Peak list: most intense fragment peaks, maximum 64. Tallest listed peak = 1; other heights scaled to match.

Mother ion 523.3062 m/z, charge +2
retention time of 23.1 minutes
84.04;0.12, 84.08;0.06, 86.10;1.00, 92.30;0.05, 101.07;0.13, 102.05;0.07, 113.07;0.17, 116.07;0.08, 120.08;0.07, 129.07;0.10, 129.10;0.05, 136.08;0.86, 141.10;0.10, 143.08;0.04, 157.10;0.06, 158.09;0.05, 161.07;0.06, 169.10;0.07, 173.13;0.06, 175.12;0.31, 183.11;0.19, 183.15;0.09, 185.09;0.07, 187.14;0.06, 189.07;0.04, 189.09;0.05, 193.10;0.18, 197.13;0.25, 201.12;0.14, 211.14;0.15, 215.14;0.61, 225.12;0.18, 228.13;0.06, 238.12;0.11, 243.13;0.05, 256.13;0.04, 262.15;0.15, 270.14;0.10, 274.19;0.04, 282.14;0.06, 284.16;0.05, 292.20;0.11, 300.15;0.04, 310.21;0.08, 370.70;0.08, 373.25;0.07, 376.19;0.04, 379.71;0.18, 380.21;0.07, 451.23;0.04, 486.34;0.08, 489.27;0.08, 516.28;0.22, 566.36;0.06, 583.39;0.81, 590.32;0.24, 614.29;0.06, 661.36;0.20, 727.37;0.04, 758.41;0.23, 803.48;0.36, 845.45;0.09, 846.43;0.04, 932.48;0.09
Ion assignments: Imm-E-H2O at 84.04, Imm-L/I at 86.10, a1 at 102.05, Imm-Y at 136.08, y1-NH3 at 158.09, y1 at 175.12, internal PL-CO at 183.15, internal PL at 211.14, a2 at 215.14, b2-H2O at 225.12, b2 at 243.13, y2 at 274.19, b3-H2O at 282.14, y5²⁺ at 292.20, b3 at 300.15, internal PLV at 310.21, y3 at 373.25, y4 at 486.34, y5-NH3 at 566.36, y5 at 583.39, y7 at 803.48
Putative peptide: EIGYPLVVR - 99%
Modified residues: none | Elemental formula: C49H80N12O13 | Theoretical neutral mass: 1044.5968 Da | Mass error: +1.0 ppm | Neutral mass: 1044.598 Da | Order taken from the database: E1-I2

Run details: The sample was digested using trypsin. Fragmentation technique: HCD.